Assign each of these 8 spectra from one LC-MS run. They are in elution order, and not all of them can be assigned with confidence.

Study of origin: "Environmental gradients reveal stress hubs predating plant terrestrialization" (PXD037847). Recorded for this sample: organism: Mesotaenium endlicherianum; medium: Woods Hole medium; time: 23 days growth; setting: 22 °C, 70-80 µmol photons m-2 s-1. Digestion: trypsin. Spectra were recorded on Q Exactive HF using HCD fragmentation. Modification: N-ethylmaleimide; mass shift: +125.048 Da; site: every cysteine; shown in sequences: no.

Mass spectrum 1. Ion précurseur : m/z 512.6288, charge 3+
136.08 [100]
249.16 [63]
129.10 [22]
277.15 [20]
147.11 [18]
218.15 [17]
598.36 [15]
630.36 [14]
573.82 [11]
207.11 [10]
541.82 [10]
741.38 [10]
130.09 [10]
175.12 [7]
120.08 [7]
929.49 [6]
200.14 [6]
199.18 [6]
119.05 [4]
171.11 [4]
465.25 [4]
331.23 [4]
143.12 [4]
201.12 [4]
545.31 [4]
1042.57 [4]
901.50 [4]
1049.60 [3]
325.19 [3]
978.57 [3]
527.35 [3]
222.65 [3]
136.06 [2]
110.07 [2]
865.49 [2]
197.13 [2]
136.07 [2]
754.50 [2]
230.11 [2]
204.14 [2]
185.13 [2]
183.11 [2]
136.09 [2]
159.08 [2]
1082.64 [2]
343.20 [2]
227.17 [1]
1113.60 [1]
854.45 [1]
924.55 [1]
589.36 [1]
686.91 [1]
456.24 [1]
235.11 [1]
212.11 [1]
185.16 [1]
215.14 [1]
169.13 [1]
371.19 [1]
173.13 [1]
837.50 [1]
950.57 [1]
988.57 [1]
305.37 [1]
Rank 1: YLLGTSM[Oxidation]ARPVIAK (confidence 99%)
Modifications: oxidation on M7; Mass error: +6.8 ppm; Share of listed intensity explained: 78%
Assignments:
m/z 136.08: immonium Y
m/z 249.16: a2
m/z 129.10: y1-H2O
m/z 277.15: b2
m/z 147.11: y1
m/z 218.15: y2
m/z 598.36: y12-CH4SO 2+
m/z 630.36: y12 2+
m/z 573.82: y11 2+
m/z 541.82: y11-CH4SO 2+
m/z 130.09: y1-NH3
m/z 200.14: y2-H2O
m/z 199.18: int LL-CO
m/z 171.11: int LG
m/z 331.23: y3
m/z 143.12: int LG-CO
m/z 201.12: y2-NH3
m/z 545.31: y10 2+
m/z 1042.57: b10-CH4SO
m/z 527.35: y5
m/z 197.13: int PV
m/z 754.50: y7
m/z 185.13: int IA
m/z 159.08: int GT
m/z 1082.64: y11-CH4SO
m/z 227.17: int LL
m/z 686.91: y13 2+
m/z 169.13: int PV-CO
m/z 988.57: y9

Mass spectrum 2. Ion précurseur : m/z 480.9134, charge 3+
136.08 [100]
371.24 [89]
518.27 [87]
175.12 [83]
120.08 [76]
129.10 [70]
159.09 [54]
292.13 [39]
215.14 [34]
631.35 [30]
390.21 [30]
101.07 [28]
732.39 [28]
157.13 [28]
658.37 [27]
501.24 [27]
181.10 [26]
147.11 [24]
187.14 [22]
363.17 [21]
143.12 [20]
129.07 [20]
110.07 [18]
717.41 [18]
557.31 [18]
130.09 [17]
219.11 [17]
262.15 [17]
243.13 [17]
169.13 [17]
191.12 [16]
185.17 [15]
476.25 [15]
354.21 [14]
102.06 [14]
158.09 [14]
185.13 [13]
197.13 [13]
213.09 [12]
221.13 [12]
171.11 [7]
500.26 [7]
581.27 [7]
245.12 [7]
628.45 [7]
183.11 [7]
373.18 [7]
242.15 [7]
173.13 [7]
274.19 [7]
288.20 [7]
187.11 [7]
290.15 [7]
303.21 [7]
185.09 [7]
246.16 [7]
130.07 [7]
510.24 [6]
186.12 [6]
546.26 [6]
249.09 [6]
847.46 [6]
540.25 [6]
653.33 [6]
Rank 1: YQAFAQTLQQSR (confidence 99%)
Modifications: none; Mass error: +1.8 ppm; Share of listed intensity explained: 52%
Assignments:
m/z 136.08: immonium Y
m/z 518.27: y4
m/z 175.12: y1
m/z 120.08: immonium F
m/z 292.13: b2
m/z 215.14: int TL
m/z 631.35: y5
m/z 390.21: y3
m/z 101.07: immonium Q
m/z 732.39: y6
m/z 501.24: y4-NH3
m/z 187.14: int TL-CO
m/z 363.17: b3
m/z 219.11: int AF
m/z 262.15: y2
m/z 191.12: int AF-CO
m/z 158.09: y1-NH3
m/z 197.13: int TL-H2O
m/z 500.26: y4-H2O
m/z 581.27: b5
m/z 245.12: y2-NH3
m/z 373.18: y3-NH3
m/z 242.15: int LQ
m/z 290.15: int AFA
m/z 510.24: b4

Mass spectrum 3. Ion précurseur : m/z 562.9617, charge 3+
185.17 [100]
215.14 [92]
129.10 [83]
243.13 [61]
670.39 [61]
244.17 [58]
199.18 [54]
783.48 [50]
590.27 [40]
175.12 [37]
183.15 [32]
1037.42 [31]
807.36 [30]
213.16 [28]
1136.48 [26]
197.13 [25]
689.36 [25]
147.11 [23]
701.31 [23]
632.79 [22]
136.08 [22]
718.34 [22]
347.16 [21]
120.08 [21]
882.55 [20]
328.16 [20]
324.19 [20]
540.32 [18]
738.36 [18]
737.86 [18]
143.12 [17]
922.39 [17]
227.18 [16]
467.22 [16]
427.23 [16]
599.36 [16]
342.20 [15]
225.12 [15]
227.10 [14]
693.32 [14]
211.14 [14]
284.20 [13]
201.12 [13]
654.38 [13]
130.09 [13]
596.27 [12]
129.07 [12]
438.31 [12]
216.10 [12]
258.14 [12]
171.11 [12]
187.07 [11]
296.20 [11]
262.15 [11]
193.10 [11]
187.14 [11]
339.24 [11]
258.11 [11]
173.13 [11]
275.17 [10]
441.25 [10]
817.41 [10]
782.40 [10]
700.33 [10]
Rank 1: LIGLAGETNVQGEEQK at M+1 (confidence 95%)
Modifications: none; Share of listed intensity explained: 22%
Assignments:
m/z 129.10: y1-H2O
m/z 199.18: a2
m/z 590.27: y5
m/z 147.11: y1
m/z 701.31: y6-NH3
m/z 718.34: y6
m/z 227.18: b2
m/z 284.20: b3
m/z 654.38: b7
m/z 130.09: y1-NH3
m/z 275.17: y2
m/z 817.41: y7
m/z 700.33: y6-H2O

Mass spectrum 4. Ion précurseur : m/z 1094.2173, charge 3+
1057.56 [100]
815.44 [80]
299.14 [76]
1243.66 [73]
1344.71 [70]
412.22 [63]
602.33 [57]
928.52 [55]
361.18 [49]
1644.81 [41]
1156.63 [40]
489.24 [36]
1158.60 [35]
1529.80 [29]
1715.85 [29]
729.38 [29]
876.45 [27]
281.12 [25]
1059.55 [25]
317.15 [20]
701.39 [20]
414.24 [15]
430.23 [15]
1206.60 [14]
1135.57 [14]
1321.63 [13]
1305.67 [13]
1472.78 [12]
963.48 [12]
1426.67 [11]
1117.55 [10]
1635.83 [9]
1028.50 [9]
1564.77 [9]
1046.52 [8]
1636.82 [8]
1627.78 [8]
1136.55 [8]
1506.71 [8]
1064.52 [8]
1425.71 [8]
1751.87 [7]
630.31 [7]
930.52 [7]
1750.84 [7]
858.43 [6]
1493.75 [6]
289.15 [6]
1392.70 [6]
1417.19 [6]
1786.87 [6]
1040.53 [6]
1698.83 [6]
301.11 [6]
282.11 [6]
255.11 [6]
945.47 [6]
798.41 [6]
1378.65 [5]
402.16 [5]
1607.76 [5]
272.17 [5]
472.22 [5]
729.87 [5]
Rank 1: NTTLPTSKSEVFSTAADGQTSVEINVLQGER at M+1 (confidence 99%)
Modifications: none; Share of listed intensity explained: 78%
Assignments:
m/z 1057.56: y9
m/z 815.44: y7
m/z 299.14: b3-H2O
m/z 1243.66: y11
m/z 1344.71: y12
m/z 412.22: b4-H2O
m/z 602.33: y5
m/z 928.52: y8
m/z 361.18: y3
m/z 1644.81: y15
m/z 1156.63: y10
m/z 489.24: y4
m/z 1158.60: b11
m/z 1529.80: y14
m/z 1715.85: y16
m/z 317.15: b3
m/z 701.39: y6
m/z 414.24: int PTSK
m/z 430.23: b4
m/z 1305.67: b12
m/z 1472.78: y13
m/z 1635.83: b16
m/z 1564.77: b15
m/z 1627.78: y15-NH3
m/z 1425.71: y27 2+
m/z 630.31: int PTSKSE
m/z 1750.84: b17
m/z 858.43: y16 2+
m/z 1493.75: b14
m/z 289.15: a3
m/z 1392.70: b13
m/z 1417.19: y27-NH3 2+
m/z 1040.53: y9-NH3
m/z 1698.83: y16-NH3
m/z 301.11: int DGQ
m/z 798.41: y7-NH3
m/z 402.16: int DGQT
m/z 472.22: y4-NH3

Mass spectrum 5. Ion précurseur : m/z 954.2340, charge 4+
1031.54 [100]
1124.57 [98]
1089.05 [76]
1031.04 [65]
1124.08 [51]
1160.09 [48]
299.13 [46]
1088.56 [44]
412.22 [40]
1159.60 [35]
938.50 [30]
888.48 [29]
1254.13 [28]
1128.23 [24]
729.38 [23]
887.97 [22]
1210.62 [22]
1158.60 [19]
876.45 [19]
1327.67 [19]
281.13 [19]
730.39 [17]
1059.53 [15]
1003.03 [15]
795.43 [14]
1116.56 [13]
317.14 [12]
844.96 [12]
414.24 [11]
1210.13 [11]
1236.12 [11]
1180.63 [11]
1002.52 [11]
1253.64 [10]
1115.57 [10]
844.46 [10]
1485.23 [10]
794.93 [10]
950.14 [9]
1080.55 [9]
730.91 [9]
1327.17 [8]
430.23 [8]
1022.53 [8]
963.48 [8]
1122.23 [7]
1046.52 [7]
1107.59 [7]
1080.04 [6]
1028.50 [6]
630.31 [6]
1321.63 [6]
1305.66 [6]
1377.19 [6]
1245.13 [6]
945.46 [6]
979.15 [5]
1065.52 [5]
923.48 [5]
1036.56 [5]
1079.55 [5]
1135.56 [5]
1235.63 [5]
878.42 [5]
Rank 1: NTTLPTSKSEVFSTAADGQ[Deamidated]TSVEINVLQGEREFVR at M+2 (confidence 60%); alternatively NTTLPTSKSEVFSTAADGQTSVEINVLQGEREFVR at M+3 (confidence 25%); alternatively something unlisted (confidence 15%)
Deamidation and a 13C precursor both add about 1 Da.
Assignments for the leading candidate:
m/z 1031.54: y18 2+
m/z 1124.57: y20 2+
m/z 1089.05: y19 2+
m/z 1160.09: y21 2+
m/z 299.13: b3-H2O
m/z 412.22: b4-H2O
m/z 1159.60: b11 M+1
m/z 938.50: y16 2+
m/z 888.48: y15 2+ M+1
m/z 1254.13: y23 2+
m/z 1128.23: y31 3+
m/z 887.97: y15 2+
m/z 1210.62: y22 2+
m/z 1158.60: b11
m/z 1327.67: y24 2+
m/z 730.39: y12 2+
m/z 1059.53: b10
m/z 1003.03: y17 2+
m/z 795.43: y13 2+ M+1
m/z 1116.56: y9-NH3
m/z 317.14: b3
m/z 844.96: y14 2+ M+1
m/z 414.24: int PTSK
m/z 1002.52: y8-H2O
m/z 1115.57: y20-H2O 2+
m/z 844.46: y14 2+
m/z 1485.23: y27 2+
m/z 794.93: y13 2+
m/z 1080.55: y19-NH3 2+
m/z 430.23: b4
m/z 1022.53: y18-H2O 2+
m/z 1080.04: y19-H2O 2+
m/z 630.31: int PTSKSE
m/z 1305.66: b12
m/z 1377.19: y25 2+
m/z 1245.13: y23-H2O 2+

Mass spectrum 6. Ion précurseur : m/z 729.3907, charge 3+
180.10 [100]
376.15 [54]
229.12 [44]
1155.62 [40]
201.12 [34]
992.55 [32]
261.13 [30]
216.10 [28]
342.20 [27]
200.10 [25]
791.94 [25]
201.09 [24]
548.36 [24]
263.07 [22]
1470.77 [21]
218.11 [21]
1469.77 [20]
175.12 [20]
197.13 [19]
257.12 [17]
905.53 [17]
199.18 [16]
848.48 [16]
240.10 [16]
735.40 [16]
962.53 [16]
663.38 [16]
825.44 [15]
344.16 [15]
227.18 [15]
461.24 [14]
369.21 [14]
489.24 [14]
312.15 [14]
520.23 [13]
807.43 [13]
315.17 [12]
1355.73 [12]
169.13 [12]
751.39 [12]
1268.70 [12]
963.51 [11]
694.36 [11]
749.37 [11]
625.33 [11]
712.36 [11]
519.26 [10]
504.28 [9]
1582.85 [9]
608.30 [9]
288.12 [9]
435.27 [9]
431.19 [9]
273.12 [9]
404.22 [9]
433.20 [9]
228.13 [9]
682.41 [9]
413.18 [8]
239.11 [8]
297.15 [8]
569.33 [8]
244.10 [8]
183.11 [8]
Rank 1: LM[Oxidation]DIIINSLYSNKDIFLR at M+2 (confidence 99%)
Modifications: oxidation on M2; Share of listed intensity explained: 44%
Assignments:
m/z 376.15: b3
m/z 1155.62: y9
m/z 992.55: y8
m/z 261.13: b2
m/z 342.20: int DII
m/z 791.94: y13 2+
m/z 548.36: y4
m/z 1470.77: y12 M+1
m/z 1469.77: y12
m/z 175.12: y1
m/z 197.13: b2-CH4SO
m/z 905.53: y7
m/z 848.48: y14 2+
m/z 735.40: y12 2+
m/z 962.53: y16 2+
m/z 663.38: y5
m/z 461.24: a4
m/z 489.24: b4
m/z 312.15: b3-CH4SO
m/z 315.17: int INS
m/z 1355.73: y11
m/z 1268.70: y10
m/z 504.28: int KDIF
m/z 1582.85: y13
m/z 435.27: y3
m/z 297.15: int INS-H2O

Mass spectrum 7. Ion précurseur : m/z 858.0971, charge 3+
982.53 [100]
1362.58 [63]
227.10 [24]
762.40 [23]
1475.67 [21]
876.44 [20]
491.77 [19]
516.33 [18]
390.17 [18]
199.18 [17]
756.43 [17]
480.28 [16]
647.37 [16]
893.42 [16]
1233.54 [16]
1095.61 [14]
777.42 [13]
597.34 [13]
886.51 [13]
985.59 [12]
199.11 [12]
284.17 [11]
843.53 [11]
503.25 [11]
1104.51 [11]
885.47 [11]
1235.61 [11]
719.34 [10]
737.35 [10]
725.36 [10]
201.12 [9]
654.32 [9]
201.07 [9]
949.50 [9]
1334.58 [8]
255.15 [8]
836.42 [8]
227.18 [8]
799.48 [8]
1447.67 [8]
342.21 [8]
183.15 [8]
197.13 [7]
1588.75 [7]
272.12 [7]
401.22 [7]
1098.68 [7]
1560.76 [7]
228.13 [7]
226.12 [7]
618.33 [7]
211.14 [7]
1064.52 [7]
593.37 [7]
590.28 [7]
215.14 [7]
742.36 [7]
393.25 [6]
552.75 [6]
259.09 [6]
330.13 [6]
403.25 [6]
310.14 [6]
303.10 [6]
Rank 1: RVFIMDNCEELIPEYLSFVK at M+2 (confidence 99%)
Modifications: only the fixed ones; Share of listed intensity explained: 69%
Assignments:
m/z 982.53: y8
m/z 1362.58: b10
m/z 227.10: int PE
m/z 762.40: b6
m/z 1475.67: b11
m/z 876.44: b7
m/z 491.77: y8 2+
m/z 516.33: b4
m/z 390.17: int PEY
m/z 199.18: int LI-CO
m/z 756.43: y6
m/z 480.28: y4
m/z 647.37: b5
m/z 1233.54: b9
m/z 1095.61: y9
m/z 199.11: int PE-CO
m/z 503.25: int IPEY
m/z 1104.51: b8
m/z 885.47: y7
m/z 737.35: int PEYLSF
m/z 201.12: int LS
m/z 1334.58: a10
m/z 227.18: int LI
m/z 1447.67: a11
m/z 183.15: int IP-CO
m/z 197.13: y3 2+
m/z 1588.75: b12
m/z 1560.76: a12
m/z 211.14: int IP
m/z 593.37: y5
m/z 590.28: int PEYLS
m/z 393.25: y3
m/z 552.75: b8 2+
m/z 259.09: int EE
m/z 403.25: b3

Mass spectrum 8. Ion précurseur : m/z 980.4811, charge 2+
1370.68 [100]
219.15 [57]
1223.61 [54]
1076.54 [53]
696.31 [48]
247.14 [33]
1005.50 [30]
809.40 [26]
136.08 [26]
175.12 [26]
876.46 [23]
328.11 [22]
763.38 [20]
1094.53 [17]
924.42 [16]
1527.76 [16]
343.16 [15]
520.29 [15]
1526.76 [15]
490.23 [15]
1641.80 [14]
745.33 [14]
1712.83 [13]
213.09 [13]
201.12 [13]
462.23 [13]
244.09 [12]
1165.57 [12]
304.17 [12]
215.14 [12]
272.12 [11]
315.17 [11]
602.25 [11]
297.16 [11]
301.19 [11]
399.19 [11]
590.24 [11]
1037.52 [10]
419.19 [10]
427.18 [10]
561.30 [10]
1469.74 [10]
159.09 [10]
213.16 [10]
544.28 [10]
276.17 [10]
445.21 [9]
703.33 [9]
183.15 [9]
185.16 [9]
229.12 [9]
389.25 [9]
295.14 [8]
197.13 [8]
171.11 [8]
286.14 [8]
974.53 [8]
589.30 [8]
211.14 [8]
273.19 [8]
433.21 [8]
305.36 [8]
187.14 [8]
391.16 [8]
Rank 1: FVADGVFFAELNEMLTR at M+1 (confidence 99%)
Modifications: none; Share of listed intensity explained: 62%
Assignments:
m/z 1370.68: y11
m/z 219.15: a2
m/z 1223.61: y10
m/z 1076.54: y9
m/z 247.14: b2
m/z 1005.50: y8
m/z 175.12: y1
m/z 876.46: y7
m/z 763.38: y6
m/z 1527.76: y13 M+1
m/z 343.16: int VADG
m/z 520.29: y4
m/z 1526.76: y13
m/z 490.23: b5
m/z 1641.80: y14
m/z 1712.83: y15
m/z 462.23: a5
m/z 244.09: int NE
m/z 304.17: int GVF
m/z 215.14: int LT
m/z 272.12: int DGV
m/z 419.19: int DGVF
m/z 561.30: a6
m/z 1469.74: y12
m/z 276.17: y2
m/z 389.25: y3
m/z 295.14: int FF
m/z 197.13: int LT-H2O
m/z 171.11: int VA
m/z 286.14: int VAD
m/z 589.30: b6
m/z 433.21: b4
m/z 187.14: int LT-CO